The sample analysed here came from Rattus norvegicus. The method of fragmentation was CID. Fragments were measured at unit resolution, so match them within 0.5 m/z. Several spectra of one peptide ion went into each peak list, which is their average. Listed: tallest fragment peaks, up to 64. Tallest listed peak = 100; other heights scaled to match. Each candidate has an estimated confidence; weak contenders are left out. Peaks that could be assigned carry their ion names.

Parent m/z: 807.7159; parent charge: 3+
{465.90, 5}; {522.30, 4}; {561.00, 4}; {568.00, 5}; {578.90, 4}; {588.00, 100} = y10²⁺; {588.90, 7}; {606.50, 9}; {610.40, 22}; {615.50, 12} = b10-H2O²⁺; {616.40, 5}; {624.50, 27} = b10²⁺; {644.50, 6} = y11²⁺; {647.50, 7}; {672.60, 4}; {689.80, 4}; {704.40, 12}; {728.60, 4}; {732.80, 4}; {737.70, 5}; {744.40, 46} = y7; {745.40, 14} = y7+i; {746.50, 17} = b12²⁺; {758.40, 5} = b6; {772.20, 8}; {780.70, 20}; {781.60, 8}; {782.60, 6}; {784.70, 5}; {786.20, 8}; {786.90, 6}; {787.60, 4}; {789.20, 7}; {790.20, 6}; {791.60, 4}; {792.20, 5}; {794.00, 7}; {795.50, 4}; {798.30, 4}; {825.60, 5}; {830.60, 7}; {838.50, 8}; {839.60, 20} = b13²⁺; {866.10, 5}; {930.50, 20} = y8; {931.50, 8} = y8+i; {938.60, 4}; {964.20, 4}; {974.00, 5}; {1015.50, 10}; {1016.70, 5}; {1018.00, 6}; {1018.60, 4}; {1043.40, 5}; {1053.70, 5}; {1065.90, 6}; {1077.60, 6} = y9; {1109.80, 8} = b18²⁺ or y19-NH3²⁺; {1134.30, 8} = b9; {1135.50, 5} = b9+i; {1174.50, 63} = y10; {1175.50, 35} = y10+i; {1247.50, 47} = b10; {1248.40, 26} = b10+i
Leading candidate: WHYIASSEC(+57.02)IPFWPENLSGK
Certainty: high
Modified residues: carbamidomethylation on C9; Elemental formula: C113H157N27O31S; Theoretical neutral mass: 2420.1260 Da; Intensity explained: 63%; Backbone bonds with an ion: 6 of 19; Order taken from the database: W1-S6, S7-C9, P14-K20